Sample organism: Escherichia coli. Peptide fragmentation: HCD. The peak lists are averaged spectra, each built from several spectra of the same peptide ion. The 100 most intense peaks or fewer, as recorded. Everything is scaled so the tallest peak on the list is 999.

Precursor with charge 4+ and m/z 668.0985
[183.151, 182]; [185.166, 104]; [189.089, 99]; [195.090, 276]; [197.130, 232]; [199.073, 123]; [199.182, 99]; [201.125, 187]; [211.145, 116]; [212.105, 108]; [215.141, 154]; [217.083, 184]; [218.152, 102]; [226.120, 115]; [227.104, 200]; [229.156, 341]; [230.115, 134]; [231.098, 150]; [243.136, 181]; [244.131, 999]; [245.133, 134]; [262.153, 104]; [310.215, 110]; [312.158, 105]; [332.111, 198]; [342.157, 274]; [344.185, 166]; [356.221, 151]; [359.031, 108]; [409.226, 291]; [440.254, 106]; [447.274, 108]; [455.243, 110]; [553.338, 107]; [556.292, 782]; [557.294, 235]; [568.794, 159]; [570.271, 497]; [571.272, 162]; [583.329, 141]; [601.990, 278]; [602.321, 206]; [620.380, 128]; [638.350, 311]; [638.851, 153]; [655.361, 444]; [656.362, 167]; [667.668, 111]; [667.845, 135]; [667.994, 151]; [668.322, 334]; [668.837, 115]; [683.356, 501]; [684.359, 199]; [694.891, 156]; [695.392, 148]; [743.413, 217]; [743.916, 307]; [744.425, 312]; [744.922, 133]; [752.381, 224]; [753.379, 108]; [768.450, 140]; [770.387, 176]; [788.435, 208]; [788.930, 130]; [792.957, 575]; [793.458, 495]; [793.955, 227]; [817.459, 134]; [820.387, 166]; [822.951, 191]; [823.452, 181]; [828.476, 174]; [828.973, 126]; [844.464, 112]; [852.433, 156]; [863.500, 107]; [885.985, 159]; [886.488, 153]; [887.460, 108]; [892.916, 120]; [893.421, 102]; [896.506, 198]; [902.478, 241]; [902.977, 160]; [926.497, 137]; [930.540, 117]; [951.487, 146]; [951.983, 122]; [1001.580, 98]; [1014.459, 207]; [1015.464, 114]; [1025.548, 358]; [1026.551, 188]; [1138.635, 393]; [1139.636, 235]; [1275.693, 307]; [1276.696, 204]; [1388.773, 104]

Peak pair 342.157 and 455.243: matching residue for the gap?
The interval measures 113.086 and matches leucine or isoleucine (L/I), residue mass 113.084.

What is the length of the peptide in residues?
23 residues long.

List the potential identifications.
{"GHFLDISEDAPVLHLEQLVFFSR": "99%"}

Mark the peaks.
189.089,SE-CO internal
195.090,b2
197.130,PV internal
199.073,SE-H2O internal
201.125,IS internal
215.141,LE-CO internal
217.083,SE internal
243.136,LE internal
262.153,y2
310.215,PVL internal
332.111,SED internal
342.157,b3
409.226,y3
447.274,PVLH internal
455.243,b4
556.292,y4
557.294,y4 M+1
570.271,b5
571.272,b5 M+1
638.350,y10++
638.851,y10++ M+1
655.361,y5
656.362,y5 M+1
683.356,b6
684.359,b6 M+1
694.891,y11++
695.392,y11++ M+1
744.425,y12++
744.922,y12++ M+1
752.381,b7-H2O
753.379,b7-H2O M+1
768.450,y6
770.387,b7
792.957,y13++
793.458,y13++ M+1
793.955,y13++ M+2
828.476,y14++
828.973,y14++ M+1
885.985,y15++
886.488,y15++ M+1
887.460,b16++
896.506,y7
951.487,b17++
951.983,b17++ M+1
1014.459,b9
1015.464,b9 M+1
1025.548,y8
1026.551,y8 M+1
1138.635,y9
1139.636,y9 M+1
1275.693,y10
1276.696,y10 M+1
1388.773,y11

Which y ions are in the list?
y2, y3, y4, y5, y6, y7, y8, y9, y10, y11, y12, y13, y14 and y15.